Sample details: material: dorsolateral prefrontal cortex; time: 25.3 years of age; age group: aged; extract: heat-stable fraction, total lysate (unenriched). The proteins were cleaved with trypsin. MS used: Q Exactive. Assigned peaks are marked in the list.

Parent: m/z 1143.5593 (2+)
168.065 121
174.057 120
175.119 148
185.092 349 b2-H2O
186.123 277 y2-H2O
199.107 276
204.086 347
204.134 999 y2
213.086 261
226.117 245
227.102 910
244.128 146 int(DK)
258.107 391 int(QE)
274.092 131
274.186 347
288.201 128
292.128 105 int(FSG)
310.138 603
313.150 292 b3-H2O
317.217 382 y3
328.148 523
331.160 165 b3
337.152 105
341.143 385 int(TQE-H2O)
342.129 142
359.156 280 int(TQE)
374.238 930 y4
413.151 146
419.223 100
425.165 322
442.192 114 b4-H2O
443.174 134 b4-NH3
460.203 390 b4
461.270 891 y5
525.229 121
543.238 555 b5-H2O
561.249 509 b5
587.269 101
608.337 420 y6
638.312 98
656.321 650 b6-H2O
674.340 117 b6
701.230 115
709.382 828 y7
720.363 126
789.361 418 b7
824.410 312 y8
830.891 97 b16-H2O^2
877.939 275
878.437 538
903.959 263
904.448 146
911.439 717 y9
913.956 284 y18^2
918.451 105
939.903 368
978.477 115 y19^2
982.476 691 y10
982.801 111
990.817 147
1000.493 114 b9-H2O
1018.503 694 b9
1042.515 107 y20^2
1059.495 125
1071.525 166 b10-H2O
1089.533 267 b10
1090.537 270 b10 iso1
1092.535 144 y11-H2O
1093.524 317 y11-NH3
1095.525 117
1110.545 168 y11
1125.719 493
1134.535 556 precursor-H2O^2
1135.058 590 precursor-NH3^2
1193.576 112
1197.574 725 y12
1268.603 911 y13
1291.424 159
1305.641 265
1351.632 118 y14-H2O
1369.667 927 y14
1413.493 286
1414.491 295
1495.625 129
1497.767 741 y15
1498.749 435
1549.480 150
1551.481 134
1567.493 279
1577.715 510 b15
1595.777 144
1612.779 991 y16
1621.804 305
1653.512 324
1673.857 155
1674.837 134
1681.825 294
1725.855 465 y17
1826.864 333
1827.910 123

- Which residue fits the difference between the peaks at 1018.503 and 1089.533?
  Gap of 71.030 observed, consistent with residue mass 71.037 for alanine (A).

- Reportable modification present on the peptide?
  No.

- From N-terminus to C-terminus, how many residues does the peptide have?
  22 amino acid residues.

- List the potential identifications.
  - TTQETIDKTASQASDTFSGIGK	99%